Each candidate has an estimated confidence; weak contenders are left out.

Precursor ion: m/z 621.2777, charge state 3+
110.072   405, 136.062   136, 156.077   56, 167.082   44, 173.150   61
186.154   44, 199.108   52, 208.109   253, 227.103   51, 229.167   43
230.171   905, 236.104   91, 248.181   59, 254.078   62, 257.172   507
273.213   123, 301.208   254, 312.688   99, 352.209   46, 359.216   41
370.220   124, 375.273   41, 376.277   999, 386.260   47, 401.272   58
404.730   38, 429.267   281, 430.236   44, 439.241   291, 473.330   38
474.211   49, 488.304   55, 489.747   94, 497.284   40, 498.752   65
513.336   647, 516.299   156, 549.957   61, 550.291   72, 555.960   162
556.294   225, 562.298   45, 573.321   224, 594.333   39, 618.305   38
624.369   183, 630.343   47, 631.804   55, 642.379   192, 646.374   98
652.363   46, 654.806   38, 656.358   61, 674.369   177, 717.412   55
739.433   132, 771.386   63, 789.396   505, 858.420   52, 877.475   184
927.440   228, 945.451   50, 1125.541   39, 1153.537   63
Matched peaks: 110.072 imm(H) | 199.108 int. PE-28 | 227.103 int. PE | 230.171 whole tag | 257.172 y2(2+) | 273.213 a1 | 301.208 b1 | 312.688 y3-18(2+) | 370.220 y4(2+) | 376.277 y1 | 401.272 a2 | 404.730 y5-98(2+) | 429.267 b2 | 488.304 a3 | 513.336 y2 | 516.299 b3 | 556.294 b4-17 | 573.321 b4 | 624.369 y3-18 | 642.379 y3 | 646.374 a5 | 656.358 b5-18 | 674.369 b5 | 739.433 y4 | 771.386 b6-18 | 789.396 b6 | 858.420 b7-98
Match: (+229.16)-AQSGTDS(+79.97)S(+79.97)PEHK(+229.16) 0.98
Modified residues: a TMT 6/10/11-plex tag on the N-terminus, phosphorylation on S7, phosphorylation on S8 and a TMT 6/10/11-plex tag on K12; Molecular formula: C65[13C]8H120N18[15N]2O32P2; Theoretical neutral mass: 1860.8062 Da; Precursor mass error: +2.7 ppm; Explained intensity: 70%; Bonds covered: 10 of 11; Protein: Serine/arginine repetitive matrix protein 2 (Srrm2, Q8BTI8); Position in protein: 1570-1581; Species: Mus musculus; Measured neutral mass: 1860.811 Da; Order not shown by the fragments: none

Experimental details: Sampled organism(s): Mus musculus. Recorded for this sample: strain: C57BL/6J; material: pancreatic islets.